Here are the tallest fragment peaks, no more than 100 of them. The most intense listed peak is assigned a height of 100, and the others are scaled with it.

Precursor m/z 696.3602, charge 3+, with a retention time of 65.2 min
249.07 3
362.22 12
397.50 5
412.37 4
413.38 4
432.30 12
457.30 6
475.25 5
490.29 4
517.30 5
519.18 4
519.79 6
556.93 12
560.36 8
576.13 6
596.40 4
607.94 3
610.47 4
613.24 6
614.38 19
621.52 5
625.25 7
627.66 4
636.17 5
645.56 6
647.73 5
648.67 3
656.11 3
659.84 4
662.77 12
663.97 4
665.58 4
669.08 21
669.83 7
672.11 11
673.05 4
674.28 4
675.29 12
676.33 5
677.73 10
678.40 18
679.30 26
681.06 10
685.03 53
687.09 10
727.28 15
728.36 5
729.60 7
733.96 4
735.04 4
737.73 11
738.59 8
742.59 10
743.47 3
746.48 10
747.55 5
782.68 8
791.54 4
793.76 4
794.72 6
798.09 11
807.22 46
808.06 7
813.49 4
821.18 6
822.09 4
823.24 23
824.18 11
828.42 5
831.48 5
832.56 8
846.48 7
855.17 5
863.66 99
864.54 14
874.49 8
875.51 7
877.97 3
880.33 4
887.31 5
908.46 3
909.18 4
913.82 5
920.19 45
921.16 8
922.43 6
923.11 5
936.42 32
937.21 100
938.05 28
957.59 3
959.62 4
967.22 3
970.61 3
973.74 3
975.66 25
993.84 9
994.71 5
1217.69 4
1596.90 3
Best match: M(ox)TIIEELEKEQLNANAPK - firm, 99%
PTMs: oxidation on M1 | Chemical formula: C89H151N23O32S | Precursor error: -1.4 ppm | Share of listed intensity explained: 38% | Backbone bonds with an ion: 10 of 17 | Stretches of unproven order: K9-Q11, N13-K18
Peak annotations:
249.07	b2
362.22	b3
457.30	b4-18
475.25	b4
556.93	y10^2
596.40	y6-18
614.38	y6
621.52	y11^2
669.08	y12-18^2
672.11	b11-18^2
677.73	y12^2
681.06	b11^2
727.28	y7
728.36	y7 13C
737.73	b12^2
742.59	y13^2
798.09	y14-18^2
807.22	y14^2
828.42	b7-18
846.48	b7
863.66	y15^2
920.19	y16^2
957.59	b8-18
970.61	y17^2
975.66	b8

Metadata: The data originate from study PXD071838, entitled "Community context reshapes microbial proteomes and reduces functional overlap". Seven gut bacterial species were grown in YCFA medium with wheat straw fiber or fructose as single cultures, pairwise cultures and four-member consortia to test how community partners reshape each species' proteome. Cell pellets and culture supernatants were profiled by GeLC-MS/MS or fractionated shotgun proteomics. The protease here was trypsin. Fragmentation | CID. MS2 resolution: low (0.5 m/z tolerance).